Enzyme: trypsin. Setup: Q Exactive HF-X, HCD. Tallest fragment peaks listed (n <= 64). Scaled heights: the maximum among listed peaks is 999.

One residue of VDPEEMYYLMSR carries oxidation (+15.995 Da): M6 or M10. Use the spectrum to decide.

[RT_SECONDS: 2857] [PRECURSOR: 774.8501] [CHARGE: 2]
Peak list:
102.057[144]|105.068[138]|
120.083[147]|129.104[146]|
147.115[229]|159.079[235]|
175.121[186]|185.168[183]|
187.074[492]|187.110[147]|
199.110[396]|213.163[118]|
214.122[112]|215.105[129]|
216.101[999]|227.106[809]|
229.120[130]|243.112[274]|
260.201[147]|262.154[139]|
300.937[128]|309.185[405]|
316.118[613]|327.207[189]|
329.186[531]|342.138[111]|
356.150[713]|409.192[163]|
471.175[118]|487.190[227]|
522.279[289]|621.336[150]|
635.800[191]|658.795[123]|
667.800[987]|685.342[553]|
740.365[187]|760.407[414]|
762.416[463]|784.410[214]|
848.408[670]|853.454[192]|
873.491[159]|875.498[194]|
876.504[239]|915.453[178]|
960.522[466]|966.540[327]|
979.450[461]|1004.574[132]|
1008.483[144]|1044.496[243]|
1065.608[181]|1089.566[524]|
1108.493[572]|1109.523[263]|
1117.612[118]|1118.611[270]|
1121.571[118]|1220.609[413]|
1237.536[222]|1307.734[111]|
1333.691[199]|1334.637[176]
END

A modification at M10 accounts for y4 at 522.279, y5 at 685.342 and y6 at 848.408, whereas one at M6 does not. VDPEEMYYLM[+15.9949]SR, with M10 as the site.

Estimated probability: 99%
Fragment assignments: 102.057 -> Imm-E | 175.121 -> y1 | 187.110 -> a2 | 215.105 -> b2 | 262.154 -> y2 | 356.150 -> internal-PEE | 409.192 -> y3 | 471.175 -> internal-DPEE | 487.190 -> internal-PEEM | 522.279 -> y4 | 635.800 -> y10-CH4SO^2+ | 658.795 -> y10-H2O^2+ | 667.800 -> y10^2+ | 685.342 -> y5 | 784.410 -> y6-CH4SO | 848.408 -> y6 | 915.453 -> y7-CH4SO | 979.450 -> y7 | 1044.496 -> y8-CH4SO | 1108.493 -> y8 | 1237.536 -> y9
Likely also present: SQLMESITNEQLR/2 at m/z 774.90, with 216.101 -> b2 | 329.186 -> b3 | 760.407 -> y6 | 873.491 -> y7 | 960.522 -> y8 | 1089.566 -> y9 | 1220.609 -> y10 | 1333.691 -> y11